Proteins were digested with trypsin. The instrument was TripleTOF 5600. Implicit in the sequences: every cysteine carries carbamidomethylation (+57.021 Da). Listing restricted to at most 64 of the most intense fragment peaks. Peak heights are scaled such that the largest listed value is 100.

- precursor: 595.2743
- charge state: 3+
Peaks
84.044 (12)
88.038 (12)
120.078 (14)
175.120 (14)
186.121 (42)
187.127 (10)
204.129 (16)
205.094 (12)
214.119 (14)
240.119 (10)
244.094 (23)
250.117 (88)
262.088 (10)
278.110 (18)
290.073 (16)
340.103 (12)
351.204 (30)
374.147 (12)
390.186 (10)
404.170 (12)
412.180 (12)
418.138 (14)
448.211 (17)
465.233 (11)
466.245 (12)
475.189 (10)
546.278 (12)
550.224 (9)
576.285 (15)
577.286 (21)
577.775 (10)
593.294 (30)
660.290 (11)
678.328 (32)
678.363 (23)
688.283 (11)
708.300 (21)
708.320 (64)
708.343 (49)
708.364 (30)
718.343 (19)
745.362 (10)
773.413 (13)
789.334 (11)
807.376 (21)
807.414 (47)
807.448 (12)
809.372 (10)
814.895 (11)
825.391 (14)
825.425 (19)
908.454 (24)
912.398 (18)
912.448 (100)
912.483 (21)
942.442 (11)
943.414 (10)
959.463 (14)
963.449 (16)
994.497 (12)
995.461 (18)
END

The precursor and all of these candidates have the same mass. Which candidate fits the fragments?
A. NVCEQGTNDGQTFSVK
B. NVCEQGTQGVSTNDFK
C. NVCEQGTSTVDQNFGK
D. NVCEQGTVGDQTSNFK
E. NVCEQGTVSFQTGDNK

C, that is, NVCEQGTSTVDQNFGK.

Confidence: strong
Ion assignments:
  84.044 imm. E-H2O
  120.078 imm. F
  186.121 a2
  187.127 a2 iso1
  214.119 b2
  351.204 y3
  374.147 b3
  418.138 CEQ internal
  448.211 y4-NH3
  576.285 y5-NH3
  577.286 y11++
  593.294 y5
  688.283 b6
  708.320 y6
  789.334 b7
  807.414 y7
  908.454 y8
  995.461 y9